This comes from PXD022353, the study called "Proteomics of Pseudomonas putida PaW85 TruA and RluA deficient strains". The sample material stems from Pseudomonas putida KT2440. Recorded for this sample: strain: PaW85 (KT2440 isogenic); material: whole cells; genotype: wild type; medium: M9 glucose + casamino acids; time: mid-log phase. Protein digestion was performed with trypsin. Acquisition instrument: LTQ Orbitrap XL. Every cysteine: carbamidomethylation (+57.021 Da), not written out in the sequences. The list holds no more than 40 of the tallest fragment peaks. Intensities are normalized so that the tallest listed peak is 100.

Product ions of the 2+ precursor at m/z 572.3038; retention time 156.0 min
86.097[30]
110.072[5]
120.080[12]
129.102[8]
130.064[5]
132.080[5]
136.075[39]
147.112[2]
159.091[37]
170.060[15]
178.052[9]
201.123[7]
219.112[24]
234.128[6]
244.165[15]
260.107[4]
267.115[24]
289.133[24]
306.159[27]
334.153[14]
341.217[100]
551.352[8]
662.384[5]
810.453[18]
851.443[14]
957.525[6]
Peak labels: 147.112 is y1; 244.165 is y2; 341.217 is y3; 551.352 is y5; 810.453 is y7; 957.525 is y8; 334.153 is b2; 129.102 is y1-H2O; 662.384 is y6-NH3; 306.159 is a2; 260.107 is int MQ; 86.097 is immonium L/I; 120.080 is immonium F; 159.091 is immonium W
Putative peptide: WFMQPIPPK
Match probability: 0.99
Alternative assignments: none
Mods: none
Elemental formula: C57H82N12O11S
Monoisotopic mass: 1142.5947 Da
Share of listed intensity explained: 62%
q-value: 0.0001
Protein: Glutamate / aspartate ABC transporter-periplasmic binding protein (gltI, Q88NY2)
Location: 269-277
Taxon: Pseudomonas putida
Order taken from the database: M3-Q4, P5-I6